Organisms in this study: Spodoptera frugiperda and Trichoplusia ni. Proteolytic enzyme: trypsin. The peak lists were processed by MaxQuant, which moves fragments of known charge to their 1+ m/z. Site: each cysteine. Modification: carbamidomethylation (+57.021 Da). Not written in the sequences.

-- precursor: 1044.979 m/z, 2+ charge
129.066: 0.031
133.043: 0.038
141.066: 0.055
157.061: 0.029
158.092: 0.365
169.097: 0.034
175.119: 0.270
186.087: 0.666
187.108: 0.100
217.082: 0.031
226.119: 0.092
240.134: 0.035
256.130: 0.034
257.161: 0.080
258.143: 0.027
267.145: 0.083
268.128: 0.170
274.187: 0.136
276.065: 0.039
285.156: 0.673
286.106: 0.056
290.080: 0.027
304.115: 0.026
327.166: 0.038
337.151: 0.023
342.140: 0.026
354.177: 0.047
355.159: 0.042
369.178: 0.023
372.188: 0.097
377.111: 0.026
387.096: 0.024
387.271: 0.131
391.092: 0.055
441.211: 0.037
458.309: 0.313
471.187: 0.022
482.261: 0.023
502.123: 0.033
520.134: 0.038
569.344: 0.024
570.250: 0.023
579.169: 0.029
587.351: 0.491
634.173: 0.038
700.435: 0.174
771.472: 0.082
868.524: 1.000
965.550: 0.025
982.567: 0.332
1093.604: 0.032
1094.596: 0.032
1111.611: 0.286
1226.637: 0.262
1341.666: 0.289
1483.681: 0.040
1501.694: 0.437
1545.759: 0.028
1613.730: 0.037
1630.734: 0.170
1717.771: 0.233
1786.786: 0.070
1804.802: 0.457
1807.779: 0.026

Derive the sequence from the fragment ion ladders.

The neutral mass of the precursor (m/z 1044.979, 2+) is 2087.943 Da.

Take water plus a proton (19.018) as the start and read the y series from the C-terminus:
y1 175.119: +156.101 = R
y2 274.187: +99.068 = V
y3 387.271: +113.084 = L/I
y4 458.309: +71.038 = A
y5 587.351: +129.042 = E
y6 700.435: +113.084 = L/I
y7 771.472: +71.037 = A
y8 868.524: +97.052 = P
y9 982.567: +114.043 = N
y10 1111.611: +129.044 = E
y11 1226.637: +115.026 = D
y12 1341.666: +115.029 = D
y13 1501.694: +160.028 = C(+57.02)
y14 1630.734: +129.040 = E
y15 1717.771: +87.037 = S
y16 1804.802: +87.031 = S
Remainder from the last y ion to MH+: 284.15 = perhaps Q + R (order unknown)

Start at 1.007 (a proton) and follow the b series from the N-terminus:
b2 186.087: +185.080 = perhaps A + N, or G + Q (order unknown)
b3 285.156: +99.069 = V
b4 372.188: +87.032 = S

So far the sequence reads <gap 185.080>VSSECDDENPALEALVR, with masses in place of the unread parts. L = Leu or Ile.

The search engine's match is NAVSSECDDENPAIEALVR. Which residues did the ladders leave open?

NA weighs 185.080, for the gap of 185.080.
Peptide mass: 2087.943 Da (calculated).

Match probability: 99%
Fragment matches:
133.043  C(cam) immonium
158.092  a2+
169.097  int(PA)
175.119  y1+
186.087  b2+
187.108  int(VS)
217.082  int(SE)
240.134  int(AVS-H2O)
257.161  a3+
258.143  int(AVS)
267.145  b3-H2O+
268.128  b3-NH3+
274.187  y2+
276.065  int(CD)
285.156  b3+
286.106  int(SSE-H2O)
290.080  int(EC)
304.115  int(SSE)
354.177  b4-H2O+
355.159  b4-NH3+
372.188  b4+
377.111  int(SEC)
387.271  y3+
391.092  int(CDD)
441.211  b5-H2O+
458.309  y4+
482.261  int(PAIEA)
520.134  int(ECDD)
569.344  y5-H2O+
570.250  b6-H2O+
587.351  y5+
700.435  y6+
771.472  y7+
868.524  y8+
965.550  y9-NH3+
982.567  y9+
1093.604  y10-H2O+
1111.611  y10+
1226.637  y11+
1341.666  y12+
1483.681  y13-H2O+
1501.694  y13+
1630.734  y14+
1717.771  y15+
1786.786  y16-H2O+
1804.802  y16+